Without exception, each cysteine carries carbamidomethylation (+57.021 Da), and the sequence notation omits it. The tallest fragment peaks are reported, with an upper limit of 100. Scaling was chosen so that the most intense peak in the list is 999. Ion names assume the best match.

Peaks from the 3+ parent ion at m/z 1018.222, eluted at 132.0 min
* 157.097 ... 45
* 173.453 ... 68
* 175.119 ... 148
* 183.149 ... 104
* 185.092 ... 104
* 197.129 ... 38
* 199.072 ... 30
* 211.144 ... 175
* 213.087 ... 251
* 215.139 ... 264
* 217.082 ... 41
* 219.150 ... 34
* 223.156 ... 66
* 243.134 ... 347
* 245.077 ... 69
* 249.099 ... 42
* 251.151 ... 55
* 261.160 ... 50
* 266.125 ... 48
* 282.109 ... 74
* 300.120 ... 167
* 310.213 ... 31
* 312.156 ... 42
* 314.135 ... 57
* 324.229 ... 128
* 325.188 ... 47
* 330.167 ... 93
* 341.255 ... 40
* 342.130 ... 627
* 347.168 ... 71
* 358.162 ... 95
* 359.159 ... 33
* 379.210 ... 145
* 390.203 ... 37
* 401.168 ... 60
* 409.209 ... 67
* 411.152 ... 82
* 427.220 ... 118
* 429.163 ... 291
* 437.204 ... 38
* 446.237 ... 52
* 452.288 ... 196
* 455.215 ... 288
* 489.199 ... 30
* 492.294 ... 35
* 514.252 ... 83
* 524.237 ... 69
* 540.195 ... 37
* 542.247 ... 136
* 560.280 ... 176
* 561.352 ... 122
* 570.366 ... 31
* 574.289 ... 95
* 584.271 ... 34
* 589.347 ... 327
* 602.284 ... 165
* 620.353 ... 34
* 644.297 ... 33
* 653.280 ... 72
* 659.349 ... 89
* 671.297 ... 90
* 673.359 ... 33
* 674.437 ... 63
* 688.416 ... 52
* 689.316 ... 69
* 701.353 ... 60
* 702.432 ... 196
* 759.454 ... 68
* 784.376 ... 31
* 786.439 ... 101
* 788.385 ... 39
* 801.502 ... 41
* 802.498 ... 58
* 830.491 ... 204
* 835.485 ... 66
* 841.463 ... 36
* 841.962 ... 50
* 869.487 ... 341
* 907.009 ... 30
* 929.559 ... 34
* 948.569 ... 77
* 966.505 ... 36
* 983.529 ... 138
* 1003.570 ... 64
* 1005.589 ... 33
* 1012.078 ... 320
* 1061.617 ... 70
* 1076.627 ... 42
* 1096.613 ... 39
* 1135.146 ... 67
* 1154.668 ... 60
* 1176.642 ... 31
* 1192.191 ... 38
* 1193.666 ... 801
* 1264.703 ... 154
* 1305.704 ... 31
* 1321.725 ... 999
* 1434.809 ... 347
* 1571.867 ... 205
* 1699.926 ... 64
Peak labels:
y1 175.12
y3 347.17
y4 446.24
y5 560.28
y6 659.35
y8 869.49
y9 983.53
y10 1096.61
y11 1193.67
y12 1264.70
y13 1321.73
y14 1434.81
y15 1571.87
y15(2+) 786.44
y16 1699.93
y17(2+) 907.01
y19(2+) 1012.08
y20(2+) 1061.62
y21(2+) 1135.15
b2 243.13
b3 330.17
b4 427.22
b5 542.25
b7 784.38
y9-NH3 966.51
y11-NH3 1176.64
y16-H2O(2+) 841.46
y16-NH3(2+) 841.96
y19-NH3(2+) 1003.57
b3-H2O 312.16
b4-H2O 409.21
b5-H2O 524.24
b6-H2O 653.28
a2 215.14
a5 514.25
int. VG 157.10
int. PL-CO 183.15
int. SP 185.09
int. VP 197.13
int. ES-H2O 199.07
int. PL 211.14
int. PD 213.09
int. ES 217.08
int. HI-CO 223.16
int. DE 245.08
int. HI 251.15
int. IF 261.16
int. QH 266.13
int. SPD-H2O 282.11
int. SPD 300.12
int. VPL 310.21
int. ESP 314.14
int. PLL 324.23
int. PLN 325.19
int. PDE 342.13
int. DEI 358.16
int. LQH 379.21
int. EIF 390.20
int. ESPD 429.16
int. PLLQ 452.29
int. PDEI 455.22
int. LLQH 492.29
int. PLLQH 589.35
int. PDEIF 602.28
int. PDEIFV 701.35
int. PLLQHI 702.43
Peptide: LESPDEIFVPLLQHIGAPLNPLVNVGDR, weak, 50%; or LESPDEIFVPLLQHIGAPLNPIVNVGDR, weak, 50%
These differ only by I and L, which have the same mass.
Neutral mass: 3051.644 Da

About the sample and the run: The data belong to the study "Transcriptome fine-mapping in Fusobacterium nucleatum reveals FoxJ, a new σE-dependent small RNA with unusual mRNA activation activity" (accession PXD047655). The sample was sourced from Fusobacterium nucleatum subsp. nucleatum ATCC 23726. enzyme=trypsin. Acquisition: HCD on Orbitrap Fusion.